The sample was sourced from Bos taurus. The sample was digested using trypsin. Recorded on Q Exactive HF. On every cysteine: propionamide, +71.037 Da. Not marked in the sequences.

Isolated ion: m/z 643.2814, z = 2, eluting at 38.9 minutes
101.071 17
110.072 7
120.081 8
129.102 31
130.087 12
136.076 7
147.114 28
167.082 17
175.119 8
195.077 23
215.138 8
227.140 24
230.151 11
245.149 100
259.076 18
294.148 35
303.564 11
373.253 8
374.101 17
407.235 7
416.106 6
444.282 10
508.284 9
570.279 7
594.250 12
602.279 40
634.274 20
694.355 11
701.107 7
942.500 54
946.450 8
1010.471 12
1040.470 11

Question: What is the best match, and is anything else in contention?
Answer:
1. QM[Oxidation]DSNWTLM[Oxidation]K - confident

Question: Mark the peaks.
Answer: 147.114 [y1] | 294.148 [y2] | 407.235 [y3] | 508.284 [y4] | 694.355 [y5] | 1010.471 [y8] | 129.102 [y1-18] | 130.087 [y1-17] | 230.151 [y2-64] | 444.282 [y4-64] | 259.076 [b2-17] | 374.101 [b3-17] | 101.071 [a1] | 634.274 [prec-18^2]